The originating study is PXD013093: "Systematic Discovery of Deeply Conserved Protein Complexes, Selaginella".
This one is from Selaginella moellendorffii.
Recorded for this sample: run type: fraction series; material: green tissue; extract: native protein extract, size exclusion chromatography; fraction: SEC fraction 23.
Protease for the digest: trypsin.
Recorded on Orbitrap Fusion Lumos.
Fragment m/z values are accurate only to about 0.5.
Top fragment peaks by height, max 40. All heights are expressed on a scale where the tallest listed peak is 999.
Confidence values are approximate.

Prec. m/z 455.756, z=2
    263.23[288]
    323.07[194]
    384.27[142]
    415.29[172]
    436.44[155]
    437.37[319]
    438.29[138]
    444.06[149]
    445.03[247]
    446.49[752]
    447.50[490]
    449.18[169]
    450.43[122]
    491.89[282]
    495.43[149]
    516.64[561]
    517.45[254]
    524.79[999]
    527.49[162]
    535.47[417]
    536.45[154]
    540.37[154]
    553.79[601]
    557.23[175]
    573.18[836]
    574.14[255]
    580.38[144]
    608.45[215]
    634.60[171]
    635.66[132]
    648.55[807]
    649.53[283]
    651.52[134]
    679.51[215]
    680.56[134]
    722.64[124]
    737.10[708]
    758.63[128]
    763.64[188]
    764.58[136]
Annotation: 535.47 (y4) | 648.55 (y5 +I) | 763.64 (y6 +D) | 263.23 (b2 +FD) | 446.49 (parent-H2O²⁺) | 536.45 (y4 13C) | 649.53 (y5 13C)
Candidates:
- FDIFIQK [probable]
Modifications: none | Calculated mass: 909.4960 Da | Explained intensity: 24% | Bond coverage: 3 of 6 | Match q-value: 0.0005